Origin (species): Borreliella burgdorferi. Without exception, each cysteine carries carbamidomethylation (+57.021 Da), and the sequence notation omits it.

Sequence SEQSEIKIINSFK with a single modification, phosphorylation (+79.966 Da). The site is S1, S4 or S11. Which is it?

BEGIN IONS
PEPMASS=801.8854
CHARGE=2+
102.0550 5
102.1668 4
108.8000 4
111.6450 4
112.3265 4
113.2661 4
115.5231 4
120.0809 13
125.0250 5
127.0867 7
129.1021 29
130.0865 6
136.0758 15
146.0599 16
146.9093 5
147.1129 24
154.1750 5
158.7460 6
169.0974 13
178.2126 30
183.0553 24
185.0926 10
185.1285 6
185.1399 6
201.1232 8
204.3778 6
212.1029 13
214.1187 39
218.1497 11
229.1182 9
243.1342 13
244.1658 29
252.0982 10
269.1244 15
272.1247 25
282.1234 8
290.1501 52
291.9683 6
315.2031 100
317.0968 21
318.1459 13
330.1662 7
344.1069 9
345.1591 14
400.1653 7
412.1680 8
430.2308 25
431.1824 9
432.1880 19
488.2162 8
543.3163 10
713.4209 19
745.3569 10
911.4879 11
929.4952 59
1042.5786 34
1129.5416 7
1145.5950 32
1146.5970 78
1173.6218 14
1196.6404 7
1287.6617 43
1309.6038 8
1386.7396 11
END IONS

Localized to S11: SEQSEIKIINS(+79.97)FK. Putting the modification on S11 matches b4 at 432.1880, y7 at 929.4952 and y8 at 1042.5786; putting it on S4 does not. Take b4 at 432.1880, y7 at 929.4952 and y8 at 1042.5786: this evidence fits S11 and not S1.

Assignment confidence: 99%
Assignments: y1 at 147.11, y7 at 929.50, y8 at 1042.58, y11 at 1386.74, b4 at 432.19, b11 at 1309.60, y1-H2O at 129.10, y1-NH3 at 130.09, y7-H2O at 911.49, imm(E) at 102.06, imm(F) at 120.08